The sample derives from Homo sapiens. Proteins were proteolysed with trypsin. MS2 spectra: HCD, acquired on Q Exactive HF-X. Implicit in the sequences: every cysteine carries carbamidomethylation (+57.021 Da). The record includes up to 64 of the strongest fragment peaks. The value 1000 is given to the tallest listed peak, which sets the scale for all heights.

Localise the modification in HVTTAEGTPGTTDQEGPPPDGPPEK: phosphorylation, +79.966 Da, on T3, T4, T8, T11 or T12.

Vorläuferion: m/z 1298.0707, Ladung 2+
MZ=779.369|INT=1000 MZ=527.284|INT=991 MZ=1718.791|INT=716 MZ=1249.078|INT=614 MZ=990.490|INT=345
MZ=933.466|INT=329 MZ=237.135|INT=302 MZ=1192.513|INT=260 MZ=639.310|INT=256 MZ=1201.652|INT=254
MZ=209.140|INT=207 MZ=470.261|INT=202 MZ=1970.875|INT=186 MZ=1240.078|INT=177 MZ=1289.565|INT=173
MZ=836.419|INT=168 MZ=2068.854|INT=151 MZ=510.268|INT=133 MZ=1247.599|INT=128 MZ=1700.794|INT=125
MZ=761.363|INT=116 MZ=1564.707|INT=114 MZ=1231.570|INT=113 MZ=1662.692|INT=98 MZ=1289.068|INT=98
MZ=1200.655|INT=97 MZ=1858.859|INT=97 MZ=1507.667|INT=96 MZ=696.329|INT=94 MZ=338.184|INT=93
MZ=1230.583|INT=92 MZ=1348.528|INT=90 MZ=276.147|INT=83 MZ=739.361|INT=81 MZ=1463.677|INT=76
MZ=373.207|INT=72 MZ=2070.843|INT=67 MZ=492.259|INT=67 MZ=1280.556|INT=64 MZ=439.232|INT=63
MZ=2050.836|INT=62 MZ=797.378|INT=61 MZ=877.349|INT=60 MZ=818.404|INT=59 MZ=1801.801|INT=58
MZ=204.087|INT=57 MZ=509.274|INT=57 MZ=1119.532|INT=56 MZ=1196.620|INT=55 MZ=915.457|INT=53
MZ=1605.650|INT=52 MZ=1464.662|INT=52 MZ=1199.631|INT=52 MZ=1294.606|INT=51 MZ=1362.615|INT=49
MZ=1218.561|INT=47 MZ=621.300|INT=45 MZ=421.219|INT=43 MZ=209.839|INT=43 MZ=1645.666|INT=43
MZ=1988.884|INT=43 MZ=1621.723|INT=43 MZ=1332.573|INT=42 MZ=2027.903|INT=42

T8 is the site: HVTTAEGT[Phospho]PGTTDQEGPPPDGPPEK. With the modification on T8 there is a fit to b8 at 877.349, y16 at 1621.723 and y17 at 1718.791; with it on T11 there is not. Compatible with b5 at 510.268, b6 at 639.310 and b7 at 696.329: T8. Not compatible: T4. T8, not T12, is consistent with b8 at 877.349, y14 at 1463.677 and y17 at 1718.791.

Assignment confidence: 98%
Matched peaks: a2 209.140, b2 237.135, b3 338.184, y3 373.207, b4-H2O 421.219, b4 439.232, y4 470.261, b5-H2O 492.259, y5-H2O 509.274, b5 510.268, y5 527.284, b6-H2O 621.300, b6 639.310, b7 696.329, y7 739.361, b8-H3PO4 779.369, y8-H2O 818.404, y8 836.419, b8 877.349, y9-H2O 915.457, y9 933.466, y10 990.490, y11 1119.532, y12-NH3 1230.583, y12 1247.599, parent-H3PO4++ 1249.078, parent-H2O++ 1289.068, parent-NH3++ 1289.565, b13 1348.528, y13 1362.615, y14 1463.677, b15-H3PO4 1507.667, y15 1564.707, b15 1605.650, y16 1621.723, b16-NH3 1645.666, b16 1662.692, y17-H2O 1700.794, y17 1718.791, y18-H3PO4 1801.801, y19-H3PO4 1858.859, b20-H3PO4 1970.875, b21-H3PO4 2027.903, b20-H2O 2050.836, b20 2068.854